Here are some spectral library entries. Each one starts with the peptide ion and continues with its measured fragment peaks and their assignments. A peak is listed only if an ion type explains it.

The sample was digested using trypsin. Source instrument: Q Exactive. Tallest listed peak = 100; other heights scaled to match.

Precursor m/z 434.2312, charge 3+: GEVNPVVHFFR
158.092	4	y1-NH3
159.076	22	a2
169.133	29	internal-PV-CO
175.119	20	y1
187.071	20	b2
197.128	18	internal-PV
209.140	2	internal-VH-CO
212.102	4	internal-NP
214.118	7	internal-VN
237.134	14	internal-VH
257.139	9	internal-HF-CO
285.134	15	internal-HF
311.170	6	internal-VNP
322.187	8	y2
336.203	2	internal-VVH
384.203	11	internal-VHF
452.229	2	y3-NH3
469.254	33	y3
606.313	76	y4
688.360	2	y5-NH3
705.382	100	y5
804.449	24	y6
901.505	35	y7
Estimated probability: 99%

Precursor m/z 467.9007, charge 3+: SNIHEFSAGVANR
157.097	6	internal-GV
159.076	3	internal-SA
175.119	36	y1
186.087	5	internal-AN
202.082	9	b2
223.155	2	internal-IH-CO
228.134	4	internal-NI
239.113	3	internal-HE-CO
249.098	6	internal-HE-H2O
251.150	9	internal-IH
267.108	16	internal-HE
272.135	12	y2-NH3
289.162	11	y2
315.166	10	b3
343.172	12	y3-NH3
360.198	95	y3
380.190	7	internal-IHE
396.165	7	internal-HEF-H2O
414.176	2	internal-HEF
424.228	9	a4
452.225	17	b4
459.266	23	y4
499.266	7	y5-NH3
516.288	100	y5
553.270	7	a5
563.254	2	b5-H2O
564.243	2	b5-NH3
581.268	25	b5
587.325	26	y6
674.360	13	y7
700.337	8	a6
728.335	11	b6
797.354	14	b7-H2O
815.363	6	b7
821.418	6	y8
926.408	2	b9-NH3
943.424	3	b9
950.469	9	y9
Estimated probability: 99%